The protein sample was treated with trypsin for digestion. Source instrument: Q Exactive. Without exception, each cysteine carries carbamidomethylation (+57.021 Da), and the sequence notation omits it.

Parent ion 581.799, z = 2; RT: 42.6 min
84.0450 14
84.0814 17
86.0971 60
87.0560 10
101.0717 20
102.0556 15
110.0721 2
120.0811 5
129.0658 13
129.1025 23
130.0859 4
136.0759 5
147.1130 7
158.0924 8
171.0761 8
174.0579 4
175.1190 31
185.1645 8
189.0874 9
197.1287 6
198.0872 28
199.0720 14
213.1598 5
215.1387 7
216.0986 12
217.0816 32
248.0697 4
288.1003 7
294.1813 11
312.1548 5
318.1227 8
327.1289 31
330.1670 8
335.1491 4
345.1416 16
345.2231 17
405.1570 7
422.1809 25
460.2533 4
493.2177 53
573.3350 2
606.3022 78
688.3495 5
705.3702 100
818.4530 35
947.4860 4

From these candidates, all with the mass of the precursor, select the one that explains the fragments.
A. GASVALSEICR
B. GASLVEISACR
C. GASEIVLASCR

It is C, GASEIVLASCR. Ion types: b and y; matched: 5 for A, 7 for B and 10 for C.

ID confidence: 99%
Assigned peaks: immonium E-H2O 84.0450, immonium L/I 86.0971, a2 101.0717, immonium E 102.0556, b2 129.0658, y1-NH3 158.0924, y1 175.1190, IV-CO internal 185.1645, SE-CO internal 189.0874, b3-H2O 198.0872, SE-H2O internal 199.0720, IV internal 213.1598, b3 216.0986, SE internal 217.0816, SC internal 248.0697, SEI-H2O internal 312.1548, y2-NH3 318.1227, b4-H2O 327.1289, SEI internal 330.1670, y2 335.1491, b4 345.1416, y3-NH3 405.1570, y3 422.1809, y4 493.2177, y5 606.3022, y6-NH3 688.3495, y6 705.3702, y7 818.4530